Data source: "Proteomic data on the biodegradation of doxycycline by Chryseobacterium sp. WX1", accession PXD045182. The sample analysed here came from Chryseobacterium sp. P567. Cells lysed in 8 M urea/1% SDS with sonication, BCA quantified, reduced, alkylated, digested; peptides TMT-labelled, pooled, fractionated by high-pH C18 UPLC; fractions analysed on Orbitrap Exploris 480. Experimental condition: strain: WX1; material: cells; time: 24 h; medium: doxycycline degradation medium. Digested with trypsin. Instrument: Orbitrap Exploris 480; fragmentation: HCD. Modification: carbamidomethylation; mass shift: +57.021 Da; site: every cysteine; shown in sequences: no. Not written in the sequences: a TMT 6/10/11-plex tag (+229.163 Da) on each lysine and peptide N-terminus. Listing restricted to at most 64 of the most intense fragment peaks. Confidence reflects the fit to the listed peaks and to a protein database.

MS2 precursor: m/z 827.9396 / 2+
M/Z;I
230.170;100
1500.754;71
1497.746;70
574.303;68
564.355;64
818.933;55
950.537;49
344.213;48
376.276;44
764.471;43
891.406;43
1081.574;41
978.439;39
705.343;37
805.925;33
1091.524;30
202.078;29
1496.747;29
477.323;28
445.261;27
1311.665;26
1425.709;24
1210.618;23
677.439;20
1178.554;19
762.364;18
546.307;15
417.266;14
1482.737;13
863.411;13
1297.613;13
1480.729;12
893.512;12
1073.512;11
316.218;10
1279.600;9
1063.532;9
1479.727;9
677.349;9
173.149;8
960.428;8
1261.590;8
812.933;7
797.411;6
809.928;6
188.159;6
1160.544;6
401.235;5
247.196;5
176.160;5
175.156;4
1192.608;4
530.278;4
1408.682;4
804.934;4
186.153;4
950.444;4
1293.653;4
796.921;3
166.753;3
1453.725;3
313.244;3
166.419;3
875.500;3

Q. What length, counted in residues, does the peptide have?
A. The peptide has 11 residues.

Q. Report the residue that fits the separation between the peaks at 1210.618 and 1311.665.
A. A difference of 101.047 is observed; it matches threonine (T), residue mass 101.048.

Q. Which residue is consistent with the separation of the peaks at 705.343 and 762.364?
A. Peak-to-peak difference 57.021; matches glycine (G), residue mass 57.021.

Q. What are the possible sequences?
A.
1. NTEMGESISTK (0.99)

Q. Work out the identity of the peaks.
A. 230.170 [tag ion], 574.303 [b3], 564.355 [y3], 818.933 [prec-H2O^2], 950.537 [y7], 344.213 [b1], 376.276 [y1], 764.471 [y5], 891.406 [b6], 1081.574 [y8], 978.439 [b7], 705.343 [b4], 1091.524 [b8], 477.323 [y2], 445.261 [b2], 1311.665 [y10], 1210.618 [y9], 677.439 [y4], 1178.554 [b9], 762.364 [b5], 546.307 [a3], 417.266 [a2], 863.411 [a6], 893.512 [y6], 1073.512 [b8-H2O], 316.218 [a1], 1279.600 [b10], 1063.532 [a8], 677.349 [a4], 960.428 [b7-H2O], 1261.590 [b10-H2O], 1160.544 [b9-H2O], 1192.608 [y9-H2O], 950.444 [a7], 1293.653 [y10-H2O], 875.500 [y6-H2O]

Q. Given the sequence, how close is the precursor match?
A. The calculated value is m/z 827.9397, and the resulting error is -0.2 ppm.